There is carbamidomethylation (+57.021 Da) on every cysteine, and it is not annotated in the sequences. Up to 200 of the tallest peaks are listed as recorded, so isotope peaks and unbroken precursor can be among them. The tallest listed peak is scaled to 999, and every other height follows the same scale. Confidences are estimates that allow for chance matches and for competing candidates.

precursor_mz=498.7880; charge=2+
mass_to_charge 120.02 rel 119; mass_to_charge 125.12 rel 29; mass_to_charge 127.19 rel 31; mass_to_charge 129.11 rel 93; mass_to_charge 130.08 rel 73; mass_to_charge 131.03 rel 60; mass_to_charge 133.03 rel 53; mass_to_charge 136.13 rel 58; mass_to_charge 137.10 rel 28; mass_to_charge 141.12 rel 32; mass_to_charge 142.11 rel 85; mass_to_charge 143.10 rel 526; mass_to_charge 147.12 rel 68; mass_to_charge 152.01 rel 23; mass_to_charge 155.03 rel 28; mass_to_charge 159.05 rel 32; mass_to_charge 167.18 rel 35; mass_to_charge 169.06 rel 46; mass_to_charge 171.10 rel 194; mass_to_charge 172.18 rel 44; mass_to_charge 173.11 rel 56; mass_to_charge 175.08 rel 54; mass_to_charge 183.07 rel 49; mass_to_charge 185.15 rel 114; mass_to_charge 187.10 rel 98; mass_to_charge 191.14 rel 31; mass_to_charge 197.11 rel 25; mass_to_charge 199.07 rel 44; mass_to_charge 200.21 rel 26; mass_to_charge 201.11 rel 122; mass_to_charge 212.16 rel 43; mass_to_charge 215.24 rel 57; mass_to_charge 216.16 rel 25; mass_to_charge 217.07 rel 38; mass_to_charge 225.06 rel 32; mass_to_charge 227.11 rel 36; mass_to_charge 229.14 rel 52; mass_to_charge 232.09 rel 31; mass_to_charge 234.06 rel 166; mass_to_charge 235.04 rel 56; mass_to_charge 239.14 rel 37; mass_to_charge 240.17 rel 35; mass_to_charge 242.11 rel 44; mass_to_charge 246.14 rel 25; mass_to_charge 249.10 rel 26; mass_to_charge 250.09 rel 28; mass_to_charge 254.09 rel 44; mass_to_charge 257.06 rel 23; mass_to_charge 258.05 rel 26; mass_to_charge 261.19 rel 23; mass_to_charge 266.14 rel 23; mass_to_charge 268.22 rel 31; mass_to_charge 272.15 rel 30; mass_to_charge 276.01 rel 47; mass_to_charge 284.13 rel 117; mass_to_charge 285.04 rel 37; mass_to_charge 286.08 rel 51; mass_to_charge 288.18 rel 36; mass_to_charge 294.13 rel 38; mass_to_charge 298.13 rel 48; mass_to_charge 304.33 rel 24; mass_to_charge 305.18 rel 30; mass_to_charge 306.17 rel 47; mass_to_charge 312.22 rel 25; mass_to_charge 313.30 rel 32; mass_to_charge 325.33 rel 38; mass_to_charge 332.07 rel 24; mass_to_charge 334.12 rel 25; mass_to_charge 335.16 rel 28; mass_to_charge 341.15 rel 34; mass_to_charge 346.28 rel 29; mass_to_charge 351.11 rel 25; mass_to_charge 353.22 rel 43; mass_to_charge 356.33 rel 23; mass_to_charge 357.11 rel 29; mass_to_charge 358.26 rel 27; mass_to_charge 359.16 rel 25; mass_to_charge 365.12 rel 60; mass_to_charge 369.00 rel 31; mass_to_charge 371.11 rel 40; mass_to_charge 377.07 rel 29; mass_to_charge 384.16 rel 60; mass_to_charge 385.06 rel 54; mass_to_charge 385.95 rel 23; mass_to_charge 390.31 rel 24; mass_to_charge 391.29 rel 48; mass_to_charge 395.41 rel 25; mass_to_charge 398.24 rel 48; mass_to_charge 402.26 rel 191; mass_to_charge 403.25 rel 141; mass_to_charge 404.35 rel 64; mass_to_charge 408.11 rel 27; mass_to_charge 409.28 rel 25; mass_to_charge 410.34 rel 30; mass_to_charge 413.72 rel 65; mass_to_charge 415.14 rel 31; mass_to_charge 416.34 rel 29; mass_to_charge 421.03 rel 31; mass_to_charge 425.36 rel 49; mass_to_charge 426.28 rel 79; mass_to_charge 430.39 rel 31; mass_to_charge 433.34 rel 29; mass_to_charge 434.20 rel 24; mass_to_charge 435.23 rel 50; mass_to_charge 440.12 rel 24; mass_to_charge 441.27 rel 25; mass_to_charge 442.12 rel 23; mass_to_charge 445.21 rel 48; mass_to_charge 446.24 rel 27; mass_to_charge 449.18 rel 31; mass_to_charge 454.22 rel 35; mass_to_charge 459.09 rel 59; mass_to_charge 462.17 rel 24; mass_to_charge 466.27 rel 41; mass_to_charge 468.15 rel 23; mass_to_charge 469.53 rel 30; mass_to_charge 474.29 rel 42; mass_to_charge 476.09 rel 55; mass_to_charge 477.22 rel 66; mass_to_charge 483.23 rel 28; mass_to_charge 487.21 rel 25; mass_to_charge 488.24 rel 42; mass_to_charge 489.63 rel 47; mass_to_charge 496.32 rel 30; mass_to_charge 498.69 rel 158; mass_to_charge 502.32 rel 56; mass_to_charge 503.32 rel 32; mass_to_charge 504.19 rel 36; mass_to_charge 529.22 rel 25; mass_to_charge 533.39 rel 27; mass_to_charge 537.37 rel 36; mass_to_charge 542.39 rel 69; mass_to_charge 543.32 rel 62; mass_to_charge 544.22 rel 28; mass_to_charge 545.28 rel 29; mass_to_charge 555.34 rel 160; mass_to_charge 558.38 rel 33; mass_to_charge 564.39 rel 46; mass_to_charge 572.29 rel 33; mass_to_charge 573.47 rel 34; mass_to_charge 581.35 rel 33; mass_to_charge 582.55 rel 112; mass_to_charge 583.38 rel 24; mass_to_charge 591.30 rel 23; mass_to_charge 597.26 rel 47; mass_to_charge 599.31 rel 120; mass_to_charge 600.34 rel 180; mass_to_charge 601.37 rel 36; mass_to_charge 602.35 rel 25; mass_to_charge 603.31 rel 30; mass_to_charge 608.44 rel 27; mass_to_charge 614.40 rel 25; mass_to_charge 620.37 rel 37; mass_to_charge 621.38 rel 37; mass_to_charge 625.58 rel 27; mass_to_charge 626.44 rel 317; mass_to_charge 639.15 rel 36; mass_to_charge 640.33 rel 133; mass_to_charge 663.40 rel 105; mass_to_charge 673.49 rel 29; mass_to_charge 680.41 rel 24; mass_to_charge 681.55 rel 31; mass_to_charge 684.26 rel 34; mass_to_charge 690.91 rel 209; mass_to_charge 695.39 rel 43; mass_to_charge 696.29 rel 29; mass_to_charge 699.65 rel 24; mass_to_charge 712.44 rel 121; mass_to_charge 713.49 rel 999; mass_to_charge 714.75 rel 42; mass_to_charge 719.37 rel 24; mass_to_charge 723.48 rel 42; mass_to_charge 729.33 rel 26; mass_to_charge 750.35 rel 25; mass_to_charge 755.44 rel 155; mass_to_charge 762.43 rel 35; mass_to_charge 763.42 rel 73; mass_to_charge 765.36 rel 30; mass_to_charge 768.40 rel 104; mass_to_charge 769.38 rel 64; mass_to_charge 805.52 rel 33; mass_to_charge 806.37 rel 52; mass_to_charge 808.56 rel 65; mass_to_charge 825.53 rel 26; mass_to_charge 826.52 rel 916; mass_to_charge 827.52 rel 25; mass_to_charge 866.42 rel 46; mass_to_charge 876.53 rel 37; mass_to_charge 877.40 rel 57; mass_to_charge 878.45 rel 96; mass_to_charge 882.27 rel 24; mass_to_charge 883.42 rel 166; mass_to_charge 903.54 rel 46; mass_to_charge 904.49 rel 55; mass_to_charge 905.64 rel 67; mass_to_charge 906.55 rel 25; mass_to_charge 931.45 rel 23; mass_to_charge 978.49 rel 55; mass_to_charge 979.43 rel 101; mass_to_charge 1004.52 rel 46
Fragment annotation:
143.10: a2
171.10: b2
185.15: y1
284.13: b3
353.22: b4-18
426.28: y3
555.34: y4
626.44: y5
713.49: y6
826.52: y7
827.52: y7 isotope
Putative peptide: AVLSAEQLR[+10.0083]
Est. probability: 0.99
Chemical formula: C36[13C]6H75N9[15N]4O14 | Taxon: Homo sapiens | Precursor neutral mass: 995.561 Da | Order taken from the database: A1-V2, Q7-L8

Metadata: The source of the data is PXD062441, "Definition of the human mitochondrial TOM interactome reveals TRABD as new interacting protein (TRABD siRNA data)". The biological source of the sample is Homo sapiens. Conditions of this sample: strain: HEK293 Flp-In T-REx; material: whole cell lysate; medium: SILAC DMEM high glucose with 10% dialyzed FBS; time: 72 h after siRNA transfection; silac mix: TRABD siRNA versus non-targeting siRNA. The peptides result from digestion with trypsin. Instrument and fragmentation method: Orbitrap Ascend, HCD. Fragment masses are of low resolution, good to about 0.5 m/z.